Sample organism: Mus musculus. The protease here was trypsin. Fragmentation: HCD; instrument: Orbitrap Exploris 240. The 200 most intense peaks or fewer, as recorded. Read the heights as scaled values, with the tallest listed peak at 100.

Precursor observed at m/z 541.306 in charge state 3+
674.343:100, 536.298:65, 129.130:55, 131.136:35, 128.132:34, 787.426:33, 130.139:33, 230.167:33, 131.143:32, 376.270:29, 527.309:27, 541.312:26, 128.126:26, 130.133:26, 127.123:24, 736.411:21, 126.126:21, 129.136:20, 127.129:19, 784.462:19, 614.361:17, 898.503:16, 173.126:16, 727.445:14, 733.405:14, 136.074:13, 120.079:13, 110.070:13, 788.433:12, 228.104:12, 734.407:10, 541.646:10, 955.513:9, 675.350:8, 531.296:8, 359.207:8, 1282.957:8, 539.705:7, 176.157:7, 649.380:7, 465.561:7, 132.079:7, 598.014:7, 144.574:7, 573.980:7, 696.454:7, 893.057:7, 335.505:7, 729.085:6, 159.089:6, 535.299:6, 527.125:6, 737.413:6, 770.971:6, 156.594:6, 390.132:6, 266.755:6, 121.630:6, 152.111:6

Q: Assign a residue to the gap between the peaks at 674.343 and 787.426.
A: The step is 113.083; leucine or isoleucine (L/I) has residue mass 113.084 and matches it.

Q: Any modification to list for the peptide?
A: Yep: a TMT 6/10/11-plex tag on the N-terminus, carbamidomethylation on C9 and a TMT 6/10/11-plex tag on K10.

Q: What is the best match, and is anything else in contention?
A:
* (tmt)-ELSDLVSIC(cam)K(tmt), 99%

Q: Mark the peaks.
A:
376.270 y1
536.298 y2
649.380 y3
736.411 y4
359.207 b1
674.343 b4
787.426 b5
955.513 b7-H2O
535.299 precursor-H2O^3
230.167 whole tag
126.126 reporter ion
127.123 reporter ion
127.129 reporter ion
128.126 reporter ion
128.132 reporter ion
129.130 reporter ion
129.136 reporter ion
130.133 reporter ion
130.139 reporter ion
131.136 reporter ion
131.143 reporter ion
675.350 b4+i
737.413 y4+i
788.433 b5+i

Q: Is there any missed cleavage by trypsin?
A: Zero.